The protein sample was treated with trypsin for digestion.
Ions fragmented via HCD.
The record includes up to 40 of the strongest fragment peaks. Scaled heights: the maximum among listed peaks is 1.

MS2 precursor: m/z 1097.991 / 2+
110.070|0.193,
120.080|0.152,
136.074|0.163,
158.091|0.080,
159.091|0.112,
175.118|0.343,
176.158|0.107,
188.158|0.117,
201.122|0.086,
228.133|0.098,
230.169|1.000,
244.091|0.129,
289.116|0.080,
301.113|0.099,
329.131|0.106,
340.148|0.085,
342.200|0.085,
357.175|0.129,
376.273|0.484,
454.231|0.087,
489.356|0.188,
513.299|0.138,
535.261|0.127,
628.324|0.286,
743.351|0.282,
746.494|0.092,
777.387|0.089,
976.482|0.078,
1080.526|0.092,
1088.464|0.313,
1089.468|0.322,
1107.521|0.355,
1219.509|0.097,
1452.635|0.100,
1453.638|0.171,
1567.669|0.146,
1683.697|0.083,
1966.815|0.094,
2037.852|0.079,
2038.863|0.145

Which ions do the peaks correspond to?
- 175.118: y1 +R
- 535.261: y4 +TC(+57.02)V
- 777.387: y6 +LE
- 976.482: y8 +AQ
- 1107.521: y9 +M
- 1452.635: y12 +ETD
- 1567.669: y13 +D
- 513.299: b2 +(+229.16)-PW
- 628.324: b3 +D
- 743.351: b4 +D
- 1088.464: b7 +ETD
- 1219.509: b8 +M
- 158.091: y1-17
- 159.091: Imm-W
- 230.169: whole tag
- 1089.468: b7 isotope
- 1453.638: y12 isotope

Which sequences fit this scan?
(+229.16)-PWDDETDMAQLETC(+57.02)VR
How sure: 99%
Could also be: none found

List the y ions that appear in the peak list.
y1, y4, y6, y8, y9, y12 and y13.